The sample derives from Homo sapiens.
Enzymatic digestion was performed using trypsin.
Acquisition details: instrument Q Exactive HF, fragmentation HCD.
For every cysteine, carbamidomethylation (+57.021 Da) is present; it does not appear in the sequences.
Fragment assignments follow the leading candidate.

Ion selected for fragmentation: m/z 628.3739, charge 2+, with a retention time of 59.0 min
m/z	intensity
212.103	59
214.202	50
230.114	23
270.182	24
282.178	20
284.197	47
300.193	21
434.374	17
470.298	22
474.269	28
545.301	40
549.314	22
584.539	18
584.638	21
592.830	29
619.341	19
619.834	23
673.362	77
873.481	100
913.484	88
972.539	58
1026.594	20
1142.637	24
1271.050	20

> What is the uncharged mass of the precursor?
Neutral mass = 2 × (m/z − 1.00728) = 1254.733 Da.

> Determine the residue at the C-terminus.
R = arginine.

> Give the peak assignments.
y_7 873.48, y_6 673.36, y_8 972.54, b_3 284.20, y_5 545.30, y_4 474.27, int. GIV 270.18, y_10 1142.64, int. GIVK[Lactyl] 470.30, int. VK[Lactyl] 300.19

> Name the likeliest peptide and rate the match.
#1 IGIVK[Lactyl]QAGLER (90%)

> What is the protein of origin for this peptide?
Heterogeneous nuclear ribonucleoprotein F (HNRNPF, P52597), residues 220 to 230.

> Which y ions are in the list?
y4, y5, y6, y7, y8 and y10.

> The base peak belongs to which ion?
You are looking at y_7 at m/z 873.481, which corresponds to the last 7 residues (KQAGLER), charge 1+.